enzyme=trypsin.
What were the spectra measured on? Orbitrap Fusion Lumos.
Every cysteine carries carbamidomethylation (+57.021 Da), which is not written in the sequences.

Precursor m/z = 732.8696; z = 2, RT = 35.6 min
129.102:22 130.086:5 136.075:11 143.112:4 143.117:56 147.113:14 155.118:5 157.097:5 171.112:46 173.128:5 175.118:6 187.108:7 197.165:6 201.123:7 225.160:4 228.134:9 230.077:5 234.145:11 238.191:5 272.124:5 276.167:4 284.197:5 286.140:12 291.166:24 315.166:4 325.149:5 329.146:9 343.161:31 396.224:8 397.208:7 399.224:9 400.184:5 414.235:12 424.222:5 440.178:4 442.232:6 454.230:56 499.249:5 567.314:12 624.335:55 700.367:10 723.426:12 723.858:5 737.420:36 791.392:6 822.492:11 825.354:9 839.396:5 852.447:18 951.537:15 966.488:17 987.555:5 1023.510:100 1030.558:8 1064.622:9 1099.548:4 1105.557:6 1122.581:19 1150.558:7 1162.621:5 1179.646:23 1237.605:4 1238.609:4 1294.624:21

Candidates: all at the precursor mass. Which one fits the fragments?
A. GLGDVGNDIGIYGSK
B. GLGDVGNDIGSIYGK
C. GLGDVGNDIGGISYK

A, which is GLGDVGNDIGIYGSK. Matched b and y ions stand at 18 for A, 15 for B and 16 for C.

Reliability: 99%
Marked peaks: y1-H2O+ = 129.102; y1-NH3+ = 130.086; immonium Y = 136.075; a2+ = 143.117; y1+ = 147.113; int VG = 157.097; b2+ = 171.112; b3+ = 228.134; int ND = 230.077; y2+ = 234.145; int GDV = 272.124; int IGI = 284.197; int LGD = 286.140; y3+ = 291.166; a4+ = 315.166; b4-H2O+ = 325.149; int GDVG = 329.146; b4+ = 343.161; int DIGI = 399.224; int GNDI = 400.184; a5+ = 414.235; b5-H2O+ = 424.222; b5+ = 442.232; y4+ = 454.230; b6+ = 499.249; y5+ = 567.314; y6+ = 624.335; parent-H2O++ = 723.858; y7+ = 737.420; y8+ = 852.447; y9+ = 966.488; y10+ = 1023.510; y11-NH3+ = 1105.557; y11+ = 1122.581; y12+ = 1237.605; y12+ iso1 = 1238.609; y13+ = 1294.624